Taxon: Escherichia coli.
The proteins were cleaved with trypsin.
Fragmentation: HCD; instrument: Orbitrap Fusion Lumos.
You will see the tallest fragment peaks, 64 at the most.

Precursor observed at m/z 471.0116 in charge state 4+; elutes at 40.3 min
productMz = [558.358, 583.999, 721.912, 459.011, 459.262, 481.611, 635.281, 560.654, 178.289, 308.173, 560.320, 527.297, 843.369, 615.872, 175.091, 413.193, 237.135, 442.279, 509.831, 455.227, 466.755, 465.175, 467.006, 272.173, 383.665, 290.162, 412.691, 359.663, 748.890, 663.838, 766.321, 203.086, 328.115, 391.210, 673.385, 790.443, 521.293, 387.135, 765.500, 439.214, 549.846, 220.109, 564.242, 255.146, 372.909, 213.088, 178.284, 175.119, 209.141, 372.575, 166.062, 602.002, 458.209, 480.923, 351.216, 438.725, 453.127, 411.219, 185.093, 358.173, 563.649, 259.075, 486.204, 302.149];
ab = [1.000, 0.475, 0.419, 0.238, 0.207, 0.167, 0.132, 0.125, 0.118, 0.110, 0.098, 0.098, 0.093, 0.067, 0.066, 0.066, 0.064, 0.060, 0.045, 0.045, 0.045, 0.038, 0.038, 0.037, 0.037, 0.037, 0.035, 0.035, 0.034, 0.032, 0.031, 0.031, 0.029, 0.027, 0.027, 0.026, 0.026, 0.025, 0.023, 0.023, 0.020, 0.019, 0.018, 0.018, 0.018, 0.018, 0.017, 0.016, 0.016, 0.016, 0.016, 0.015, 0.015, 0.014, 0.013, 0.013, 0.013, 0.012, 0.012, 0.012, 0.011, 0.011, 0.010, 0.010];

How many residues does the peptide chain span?
Length: 17 residues.

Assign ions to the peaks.
558.358 (y10(2+)) | 583.999 (y16(3+)) | 721.912 (y13(2+)) | 481.611 (y13(3+)) | 560.654 (y15(3+) iso1) | 308.173 (internal AVH) | 560.320 (y15(3+)) | 527.297 (y14(3+)) | 615.872 (y11(2+)) | 175.091 (a2) | 237.135 (internal VH) | 442.279 (y4) | 509.831 (y9(2+)) | 466.755 (precursor-NH3(4+)) | 465.175 (internal HPDD) | 467.006 (precursor-NH3(4+) iso1) | 272.173 (y2) | 383.665 (b7(2+)) | 748.890 (b14(2+)) | 663.838 (b12(2+)) | 766.321 (b7) | 203.086 (b2) | 328.115 (internal PDD) | 673.385 (y12(2+)) | 790.443 (y14(2+)) | 765.500 (y7) | 439.214 (b4) | 549.846 (y10-NH3(2+)) | 220.109 (b4(2+)) | 255.146 (y2-NH3) | 372.909 (y10(3+) iso1) | 213.088 (internal PD) | 175.119 (y1) | 209.141 (internal VH-CO) | 372.575 (y10(3+)) | 351.216 (internal PPR) | 411.219 (a4) | 185.093 (internal PD-CO)

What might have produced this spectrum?
MAVHPDDPPRPILGLPR
Estimated probability: 99%

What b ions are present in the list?
b2, b4, b7, b12 and b14.